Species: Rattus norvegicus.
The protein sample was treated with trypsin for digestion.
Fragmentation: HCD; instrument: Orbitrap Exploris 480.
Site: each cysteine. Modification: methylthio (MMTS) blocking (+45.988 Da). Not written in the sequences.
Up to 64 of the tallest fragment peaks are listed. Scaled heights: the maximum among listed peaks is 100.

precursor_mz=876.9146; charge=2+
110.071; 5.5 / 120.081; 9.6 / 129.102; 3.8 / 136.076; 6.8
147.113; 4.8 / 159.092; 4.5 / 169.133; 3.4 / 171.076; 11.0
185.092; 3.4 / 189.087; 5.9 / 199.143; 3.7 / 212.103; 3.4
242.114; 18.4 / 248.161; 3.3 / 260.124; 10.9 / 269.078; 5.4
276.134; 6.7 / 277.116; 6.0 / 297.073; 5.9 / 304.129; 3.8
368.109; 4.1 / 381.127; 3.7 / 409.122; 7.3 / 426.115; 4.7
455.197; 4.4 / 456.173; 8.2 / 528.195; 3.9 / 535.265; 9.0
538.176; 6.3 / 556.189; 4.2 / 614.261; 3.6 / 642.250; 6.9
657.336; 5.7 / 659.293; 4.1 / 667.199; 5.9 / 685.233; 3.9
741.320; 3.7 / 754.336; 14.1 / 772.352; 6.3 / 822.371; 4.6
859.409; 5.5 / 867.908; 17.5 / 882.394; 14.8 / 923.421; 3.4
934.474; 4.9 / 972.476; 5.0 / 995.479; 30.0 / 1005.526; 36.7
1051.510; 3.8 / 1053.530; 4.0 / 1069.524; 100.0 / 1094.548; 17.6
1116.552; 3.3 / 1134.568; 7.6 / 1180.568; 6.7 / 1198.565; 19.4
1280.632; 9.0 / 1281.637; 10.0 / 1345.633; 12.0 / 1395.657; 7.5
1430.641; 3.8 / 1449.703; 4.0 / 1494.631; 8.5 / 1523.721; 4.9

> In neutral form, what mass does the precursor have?
M = (m/z − 1.00728) × 2 = 1751.815 Da.

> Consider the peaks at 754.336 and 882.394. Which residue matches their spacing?
For a gap of 128.058, the match is glutamine (Q), with residue mass 128.059.

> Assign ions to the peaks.
754.336 y6+
882.394 y7+ +Q
995.479 y8+ +L
1094.548 y9+ +V
1280.632 y10+ +W
1395.657 y11+ +D
1523.721 y12+ +Q
212.103 b2-H2O+
456.173 b4-NH3+
642.250 b5-NH3+
741.320 b6-NH3+
867.908 parent-H2O++
120.081 imm(F)
159.092 imm(W)
1281.637 y10+ 13C

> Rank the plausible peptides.
QTQDWVLQSFEESR - 0.99
Likely also present: TSACFEPSLDYM(ox)VTK (2+), giving y1+ 147.113, b2+ 189.087, y2+ 248.161, b3+ 260.124, b4+ 409.122, b5+ 556.189, b6+ 685.233, y6+ 772.352, y8+ 972.476, y9+ 1069.524, y10+ 1198.565, y11+ 1345.633, y12+ 1494.631